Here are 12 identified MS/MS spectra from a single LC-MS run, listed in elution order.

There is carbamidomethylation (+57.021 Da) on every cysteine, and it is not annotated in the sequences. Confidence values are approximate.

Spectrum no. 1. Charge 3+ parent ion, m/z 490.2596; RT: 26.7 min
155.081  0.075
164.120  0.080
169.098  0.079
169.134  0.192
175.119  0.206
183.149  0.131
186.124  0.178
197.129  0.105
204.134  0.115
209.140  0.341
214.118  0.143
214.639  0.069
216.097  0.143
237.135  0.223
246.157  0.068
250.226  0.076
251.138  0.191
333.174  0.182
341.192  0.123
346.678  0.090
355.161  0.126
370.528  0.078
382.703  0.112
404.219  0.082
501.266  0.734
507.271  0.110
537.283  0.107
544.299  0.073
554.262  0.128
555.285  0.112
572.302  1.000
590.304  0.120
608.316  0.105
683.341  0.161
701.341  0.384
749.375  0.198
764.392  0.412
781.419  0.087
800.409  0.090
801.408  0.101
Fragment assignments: 333.174 y3 +GEK, 404.219 y4 +A, 701.341 y7 +EAP, 800.409 y8 +V, 501.266 b5, 251.138 b5²⁺, 572.302 b6 +A, 683.341 y7-H2O, 555.285 b6-NH3, 169.098 AP internal, 169.134 PV-CO internal, 197.129 PV internal, 214.118 AAA internal, 355.161 PAGE internal
Putative peptide: KTEAAAPVEAPAGEK
Est. probability: 90%

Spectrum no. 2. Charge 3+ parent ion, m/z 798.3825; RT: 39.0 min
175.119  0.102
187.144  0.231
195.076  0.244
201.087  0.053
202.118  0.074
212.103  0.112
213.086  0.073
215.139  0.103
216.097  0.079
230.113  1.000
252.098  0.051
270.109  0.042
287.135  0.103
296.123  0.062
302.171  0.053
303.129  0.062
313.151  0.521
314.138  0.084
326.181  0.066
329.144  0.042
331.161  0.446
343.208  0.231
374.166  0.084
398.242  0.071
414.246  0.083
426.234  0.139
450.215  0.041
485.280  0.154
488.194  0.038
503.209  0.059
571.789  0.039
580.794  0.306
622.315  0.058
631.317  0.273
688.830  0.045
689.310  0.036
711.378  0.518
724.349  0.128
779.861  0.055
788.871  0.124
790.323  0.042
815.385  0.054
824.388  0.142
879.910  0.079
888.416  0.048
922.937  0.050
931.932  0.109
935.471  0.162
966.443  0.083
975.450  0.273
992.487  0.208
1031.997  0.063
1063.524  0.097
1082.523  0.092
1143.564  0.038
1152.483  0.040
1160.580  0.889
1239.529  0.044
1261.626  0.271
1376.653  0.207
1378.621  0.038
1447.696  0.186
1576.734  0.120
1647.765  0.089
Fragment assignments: 175.119 y1 +R, 343.208 y3 +PA, 414.246 y4 +A, 485.280 y5 +A, 711.378 y7 +PE, 935.471 y9 +HS, 992.487 y10 +G, 1063.524 y11 +A, 1160.580 y12 +P, 580.794 y12²⁺, 1261.626 y13 +T, 631.317 y13²⁺, 1376.653 y14 +D, 688.830 y14²⁺, 1447.696 y15 +A, 724.349 y15²⁺, 1576.734 y16 +E, 788.871 y16²⁺, 1647.765 y17 +A, 824.388 y17²⁺, 888.416 y18²⁺ +Q, 931.932 y19²⁺ +S, 975.450 y20²⁺ +S, 1031.997 y21²⁺ +I, 1082.523 y22²⁺ +T, 230.113 b2 +TQ, 331.161 b3 +T, 326.181 y3-NH3, 571.789 y12-H2O²⁺, 622.315 y13-H2O²⁺, 779.861 y16-H2O²⁺, 815.385 y17-H2O²⁺, 879.910 y18-NH3²⁺, 922.937 y19-H2O²⁺, 966.443 y20-H2O²⁺, 212.103 b2-H2O, 213.086 b2-NH3, 313.151 b3-H2O, 314.138 b3-NH3, 426.234 b4-H2O, 202.118 a2, 187.144 TI-CO internal, 201.087 AE internal, 215.139 TI internal, 216.097 SQ internal, 287.135 SQA internal, 302.171 TIS internal, 303.129 SSQ internal, 329.144 QAE internal, 374.166 SSQA internal
Putative peptide: TQTISSQAEADTPAGHSPEAAPAR
Est. probability: 99%

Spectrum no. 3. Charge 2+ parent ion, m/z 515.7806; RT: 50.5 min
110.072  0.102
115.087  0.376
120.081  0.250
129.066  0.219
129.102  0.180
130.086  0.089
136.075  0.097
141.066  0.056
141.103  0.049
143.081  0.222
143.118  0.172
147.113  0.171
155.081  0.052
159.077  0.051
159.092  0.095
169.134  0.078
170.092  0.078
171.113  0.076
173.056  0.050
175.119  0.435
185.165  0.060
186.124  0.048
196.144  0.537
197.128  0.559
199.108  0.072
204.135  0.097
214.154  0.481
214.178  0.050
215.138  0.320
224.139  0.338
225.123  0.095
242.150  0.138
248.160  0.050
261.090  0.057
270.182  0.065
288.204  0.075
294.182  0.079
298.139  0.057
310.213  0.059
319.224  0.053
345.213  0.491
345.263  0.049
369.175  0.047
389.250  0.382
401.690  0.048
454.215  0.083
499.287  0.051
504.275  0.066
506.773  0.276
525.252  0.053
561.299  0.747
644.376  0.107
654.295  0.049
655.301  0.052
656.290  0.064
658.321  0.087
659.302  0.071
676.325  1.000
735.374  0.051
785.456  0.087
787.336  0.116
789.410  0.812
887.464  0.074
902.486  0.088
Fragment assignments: 175.119 y1 +R, 288.204 y2 +L, 389.250 y3 +T, 504.275 y4 +D, 561.299 y5 +G, 676.325 y6 +D, 789.410 y7 +I, 902.486 y8 +L, 242.150 b2 +QL, 658.321 y6-H2O, 659.302 y6-NH3, 224.139 b2-H2O, 225.123 b2-NH3, 214.154 a2, 506.773 prec-H2O²⁺, 173.056 DG internal, 197.128 TL-H2O internal, 215.138 TL internal
Putative peptide: QLIDGDTLR
Est. probability: 99%

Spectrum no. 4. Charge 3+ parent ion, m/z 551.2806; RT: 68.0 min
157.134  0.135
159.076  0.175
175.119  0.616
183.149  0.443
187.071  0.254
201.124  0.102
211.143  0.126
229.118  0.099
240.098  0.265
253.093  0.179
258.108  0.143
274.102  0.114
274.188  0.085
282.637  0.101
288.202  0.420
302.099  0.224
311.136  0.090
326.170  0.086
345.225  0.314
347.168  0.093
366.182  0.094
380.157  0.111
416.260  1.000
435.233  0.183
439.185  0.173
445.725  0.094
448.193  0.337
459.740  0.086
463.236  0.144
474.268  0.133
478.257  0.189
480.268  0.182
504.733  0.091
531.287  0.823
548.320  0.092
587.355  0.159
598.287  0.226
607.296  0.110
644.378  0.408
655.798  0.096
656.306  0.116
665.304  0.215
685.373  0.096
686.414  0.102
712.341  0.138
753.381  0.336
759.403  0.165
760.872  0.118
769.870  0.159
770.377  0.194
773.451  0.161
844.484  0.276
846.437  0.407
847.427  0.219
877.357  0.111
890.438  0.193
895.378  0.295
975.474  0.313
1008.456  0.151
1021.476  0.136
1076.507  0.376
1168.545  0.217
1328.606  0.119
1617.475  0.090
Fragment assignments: 175.119 y1 +R, 274.188 y2 +V, 345.225 y3 +A, 416.260 y4 +A, 531.287 y5 +D, 644.378 y6 +L, 759.403 y7 +D, 846.437 y8 +S, 975.474 y9 +E, 1076.507 y10 +T, 607.296 y11²⁺ +H, 1328.606 y12 +D, 769.870 y14²⁺ +PL, 211.143 b2 +LP, 1008.456 b9, 504.733 b9²⁺, 598.287 y11-H2O²⁺, 655.798 y12-H2O²⁺, 656.306 y12-NH3²⁺, 712.341 y13-H2O²⁺, 760.872 y14-H2O²⁺, 183.149 a2, 159.076 DA-CO internal, 187.071 DA internal, 201.124 LD-CO internal, 229.118 LD internal, 253.093 DH internal, 258.108 DAA internal, 326.170 PLD internal, 770.377 y14²⁺ M+1
Putative peptide: LPLDHTESDLDAAVR
Est. probability: 99%

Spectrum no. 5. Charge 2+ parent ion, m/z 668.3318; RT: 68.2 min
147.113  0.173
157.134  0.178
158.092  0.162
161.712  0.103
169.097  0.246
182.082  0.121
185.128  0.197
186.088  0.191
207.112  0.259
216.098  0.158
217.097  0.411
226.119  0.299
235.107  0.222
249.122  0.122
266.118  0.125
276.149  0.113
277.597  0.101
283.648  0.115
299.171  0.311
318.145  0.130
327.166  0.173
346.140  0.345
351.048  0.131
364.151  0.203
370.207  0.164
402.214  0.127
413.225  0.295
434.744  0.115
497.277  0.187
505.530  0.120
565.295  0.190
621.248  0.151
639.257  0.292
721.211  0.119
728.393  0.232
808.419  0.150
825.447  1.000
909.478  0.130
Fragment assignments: 147.113 y1 +K, 728.393 y7, 825.447 y8 +P, 413.225 y8²⁺, 235.107 b2 +FS, 364.151 b3 +E, 808.419 y8-NH3, 217.097 b2-H2O, 346.140 b3-H2O, 207.112 a2, 169.097 PA internal, 565.295 PPAVAE internal
Putative peptide: FSEFPPAVAENK
Est. probability: 90%

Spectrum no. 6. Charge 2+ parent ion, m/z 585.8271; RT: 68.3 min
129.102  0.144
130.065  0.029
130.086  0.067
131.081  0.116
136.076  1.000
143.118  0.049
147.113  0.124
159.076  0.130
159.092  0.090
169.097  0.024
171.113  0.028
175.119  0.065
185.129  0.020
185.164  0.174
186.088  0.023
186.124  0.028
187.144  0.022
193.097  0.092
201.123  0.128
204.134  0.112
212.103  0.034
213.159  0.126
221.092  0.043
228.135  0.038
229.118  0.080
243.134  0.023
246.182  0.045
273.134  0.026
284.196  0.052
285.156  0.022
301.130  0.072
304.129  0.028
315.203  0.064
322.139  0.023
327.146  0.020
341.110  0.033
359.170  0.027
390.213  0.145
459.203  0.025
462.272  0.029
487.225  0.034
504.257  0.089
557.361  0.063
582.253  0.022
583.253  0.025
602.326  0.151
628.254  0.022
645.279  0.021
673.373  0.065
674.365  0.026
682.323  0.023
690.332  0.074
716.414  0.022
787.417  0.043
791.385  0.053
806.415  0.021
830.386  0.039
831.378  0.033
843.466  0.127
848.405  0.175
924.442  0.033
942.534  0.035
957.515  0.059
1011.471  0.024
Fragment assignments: 175.119 y1 +R, 602.326 y6, 843.466 y9 +GAI, 942.534 y10 +V, 229.118 b2 +DL, 201.123 a2
Putative peptide: DLVGAIPTASAR
Est. probability: 90%
Another precursor seems to contribute: TGYGTWNWGK (2+, m/z 585.27): 147.113 y1, 159.076 b2, 204.134 y2, 322.139 b3, 390.213 y3, 504.257 y4, 690.332 y5, 791.385 y6, 848.405 y7, 1011.471 y8

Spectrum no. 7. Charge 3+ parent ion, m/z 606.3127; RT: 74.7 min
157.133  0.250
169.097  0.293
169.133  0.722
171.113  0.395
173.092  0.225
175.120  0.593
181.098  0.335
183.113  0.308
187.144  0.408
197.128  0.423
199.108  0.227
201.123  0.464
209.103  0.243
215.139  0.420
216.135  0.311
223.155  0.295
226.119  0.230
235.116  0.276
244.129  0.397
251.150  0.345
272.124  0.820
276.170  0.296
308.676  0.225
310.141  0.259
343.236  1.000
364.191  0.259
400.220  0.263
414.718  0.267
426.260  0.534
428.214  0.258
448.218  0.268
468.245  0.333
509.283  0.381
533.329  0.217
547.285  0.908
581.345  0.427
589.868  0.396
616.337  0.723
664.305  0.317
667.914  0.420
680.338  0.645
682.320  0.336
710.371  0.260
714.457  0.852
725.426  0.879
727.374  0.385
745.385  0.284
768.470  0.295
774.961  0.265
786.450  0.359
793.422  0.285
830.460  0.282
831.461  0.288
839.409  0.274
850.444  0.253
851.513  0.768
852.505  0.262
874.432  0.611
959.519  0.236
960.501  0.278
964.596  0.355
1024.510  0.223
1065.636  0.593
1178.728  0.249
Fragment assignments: 175.120 y1 +R, 680.338 y6, 793.422 y7 +L, 850.444 y8 +G, 209.103 b2 +AH, 682.320 b7, 1024.510 b11, 616.337 y6-CH4SO, 786.450 y8-CH4SO, 664.305 b7-H2O
Putative peptide: AHGVDTTLTAGLGSTLM(ox)R
Est. probability: 90%
Another precursor seems to contribute: FKGDVPTEVDGVLTLHGVSKPVK (4+, m/z 606.34): 276.170 b2, 343.236 y3, 448.218 b4, 547.285 b5, 745.385 b7, 851.513 y8, 874.432 b8, 964.596 y9, 1065.636 y10, 1178.728 y11

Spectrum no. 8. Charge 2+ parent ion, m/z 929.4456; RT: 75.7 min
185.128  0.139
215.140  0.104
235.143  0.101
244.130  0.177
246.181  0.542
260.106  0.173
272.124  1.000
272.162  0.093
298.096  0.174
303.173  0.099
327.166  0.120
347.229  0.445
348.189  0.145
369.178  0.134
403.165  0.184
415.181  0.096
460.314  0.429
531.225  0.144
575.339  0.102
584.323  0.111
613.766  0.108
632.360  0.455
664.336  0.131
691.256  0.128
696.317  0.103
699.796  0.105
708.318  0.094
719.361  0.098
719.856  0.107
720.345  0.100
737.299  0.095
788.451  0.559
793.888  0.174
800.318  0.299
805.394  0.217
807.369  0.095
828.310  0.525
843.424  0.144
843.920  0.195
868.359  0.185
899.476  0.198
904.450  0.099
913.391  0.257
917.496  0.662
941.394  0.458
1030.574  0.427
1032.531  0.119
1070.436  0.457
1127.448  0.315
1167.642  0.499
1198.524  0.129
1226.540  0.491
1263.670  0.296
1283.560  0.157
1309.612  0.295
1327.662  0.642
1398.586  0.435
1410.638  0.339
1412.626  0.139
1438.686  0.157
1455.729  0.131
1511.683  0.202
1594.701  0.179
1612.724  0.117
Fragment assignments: 246.181 y2 +VK, 347.229 y3 +T, 460.314 y4 +L, 575.339 y5 +D, 632.360 y6 +G, 788.451 y8 +GV, 917.496 y9 +E, 1030.574 y10 +I, 1167.642 y11 +H, 584.323 y11²⁺, 1327.662 y12 +C, 664.336 y12²⁺, 1455.729 y13 +Q, 793.888 y14²⁺ +M, 843.424 y15²⁺ +V, 272.124 b3 +GDV, 403.165 b4 +M, 531.225 b5 +Q, 691.256 b6 +C, 828.310 b7 +H, 941.394 b8 +I, 1070.436 b9 +E, 1127.448 b10 +G, 1226.540 b11 +V, 613.766 b11²⁺, 1283.560 b12 +G, 1398.586 b13 +D, 699.796 b13²⁺, 1511.683 b14 +L, 1612.724 b15 +T, 899.476 y9-H2O, 1438.686 y13-NH3, 719.361 y13-H2O²⁺, 719.856 y13-NH3²⁺, 1594.701 b15-H2O, 244.130 a3, 800.318 a7, 215.140 LT internal, 260.106 MQ internal, 298.096 CH internal, 843.920 y15²⁺ M+1
Putative peptide: GDVMQCHIEGVGDLTVK
Est. probability: 99%

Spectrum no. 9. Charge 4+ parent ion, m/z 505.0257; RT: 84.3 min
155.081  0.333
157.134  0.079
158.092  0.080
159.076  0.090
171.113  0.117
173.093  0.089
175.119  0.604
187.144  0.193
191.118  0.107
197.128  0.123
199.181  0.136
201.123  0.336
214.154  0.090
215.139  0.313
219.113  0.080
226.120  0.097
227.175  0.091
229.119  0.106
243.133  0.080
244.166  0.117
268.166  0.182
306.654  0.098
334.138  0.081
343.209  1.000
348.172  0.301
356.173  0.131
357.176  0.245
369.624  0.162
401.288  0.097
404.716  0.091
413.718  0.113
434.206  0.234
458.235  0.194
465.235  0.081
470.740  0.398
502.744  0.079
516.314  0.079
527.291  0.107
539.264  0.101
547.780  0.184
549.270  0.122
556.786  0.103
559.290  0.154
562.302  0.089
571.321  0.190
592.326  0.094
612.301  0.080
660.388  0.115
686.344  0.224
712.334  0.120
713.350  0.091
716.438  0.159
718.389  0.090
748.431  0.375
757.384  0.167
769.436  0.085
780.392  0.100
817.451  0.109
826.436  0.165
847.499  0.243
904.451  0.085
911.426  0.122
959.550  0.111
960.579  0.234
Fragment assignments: 175.119 y1 +R, 401.288 y3 +IL, 516.314 y4 +D, 716.438 y6 +TV, 959.550 y8 +DK, 158.092 y1-NH3
Putative peptide: TKTEIGDAEIDKTVDILR
Est. probability: 90%
Another precursor seems to contribute: RGHNFTLNATFADIDPAR (4+, m/z 504.76): 343.209 y3, 458.235 y4, 465.235 b4, 571.321 y5, 612.301 b5, 686.344 y6, 713.350 b6, 757.384 y7, 826.436 b7, 904.451 y8

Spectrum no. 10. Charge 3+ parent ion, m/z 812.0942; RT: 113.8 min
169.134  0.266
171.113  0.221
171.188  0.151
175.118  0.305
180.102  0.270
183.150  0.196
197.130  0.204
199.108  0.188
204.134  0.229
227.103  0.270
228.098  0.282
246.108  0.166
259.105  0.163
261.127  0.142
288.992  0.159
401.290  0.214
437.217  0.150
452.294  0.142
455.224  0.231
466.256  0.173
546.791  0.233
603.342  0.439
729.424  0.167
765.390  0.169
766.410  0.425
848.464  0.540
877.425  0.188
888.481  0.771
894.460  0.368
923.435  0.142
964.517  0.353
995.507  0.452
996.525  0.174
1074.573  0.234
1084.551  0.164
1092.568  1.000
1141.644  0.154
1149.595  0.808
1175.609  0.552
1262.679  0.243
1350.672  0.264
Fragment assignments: 175.118 y1 +R, 401.290 y3 +LL, 766.410 y6 +YSD, 894.460 y7 +Q, 995.507 y8 +T, 1092.568 y9 +P, 546.791 y9²⁺, 1350.672 y12 +GNS, 603.342 b5, 888.481 b8 +GVE, 1141.644 b11 +PVG, 877.425 y7-NH3, 1074.573 y9-H2O, 765.390 y14-NH3²⁺, 169.134 PV-CO internal, 171.113 PT-CO internal, 197.130 PV internal, 199.108 PT internal, 227.103 EP internal, 259.105 GNS internal, 455.224 PVGNS internal
Putative peptide: KLVDFGVEPVGNSPTQYSDLLR
Est. probability: 90%

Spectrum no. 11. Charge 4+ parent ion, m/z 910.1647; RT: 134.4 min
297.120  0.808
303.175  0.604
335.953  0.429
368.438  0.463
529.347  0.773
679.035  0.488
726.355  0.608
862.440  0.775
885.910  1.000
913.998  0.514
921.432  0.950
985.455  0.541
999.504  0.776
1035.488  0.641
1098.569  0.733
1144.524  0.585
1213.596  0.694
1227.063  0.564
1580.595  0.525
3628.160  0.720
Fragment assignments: 303.175 y3 +AGR, 529.347 y5 +LI, 862.440 y8 +MSD, 999.504 y9 +H, 1098.569 y10 +V, 1213.596 y11 +D, 726.355 y13²⁺ +TH, 885.910 y16²⁺ +GFD, 921.432 y17²⁺ +A, 1035.488 y19²⁺ +DL, 1144.524 y21²⁺ +SM, 985.455 b9, 297.120 b3-H2O
Putative peptide: EQGVNSQIEMAYSMDLAGFDTHDVHMSDLIAGR
Est. probability: 90%

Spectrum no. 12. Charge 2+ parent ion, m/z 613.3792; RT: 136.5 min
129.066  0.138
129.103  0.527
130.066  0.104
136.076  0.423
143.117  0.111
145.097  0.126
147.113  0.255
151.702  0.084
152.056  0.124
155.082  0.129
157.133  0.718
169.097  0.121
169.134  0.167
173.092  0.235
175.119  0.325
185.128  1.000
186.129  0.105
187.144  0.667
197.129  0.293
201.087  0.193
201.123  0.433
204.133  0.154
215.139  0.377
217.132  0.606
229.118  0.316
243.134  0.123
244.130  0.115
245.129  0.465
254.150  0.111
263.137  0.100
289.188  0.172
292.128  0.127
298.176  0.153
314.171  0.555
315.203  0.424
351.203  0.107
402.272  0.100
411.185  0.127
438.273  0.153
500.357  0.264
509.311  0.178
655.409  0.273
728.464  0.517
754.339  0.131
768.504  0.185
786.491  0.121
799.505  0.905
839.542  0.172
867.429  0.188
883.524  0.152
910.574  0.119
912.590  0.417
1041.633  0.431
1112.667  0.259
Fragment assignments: 175.119 y1 +R, 500.357 y4 +IVL, 728.464 y6 +DL, 799.505 y7 +A, 912.590 y8 +L, 1041.633 y9 +E, 1112.667 y10 +A, 185.128 b2 +LA, 314.171 b3 +E, 157.133 a2
Putative peptide: LAELADLIVLR
Est. probability: 99%

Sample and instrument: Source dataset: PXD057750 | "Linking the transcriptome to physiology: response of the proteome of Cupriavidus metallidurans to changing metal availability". Organism: Cupriavidus metallidurans CH34. The sample: medium: Tris-buffered mineral salt medium with sodium gluconate. Proteins were cut into peptides with trypsin. The mass spectrometer used was Orbitrap Exploris 480, with HCD as the fragmentation method.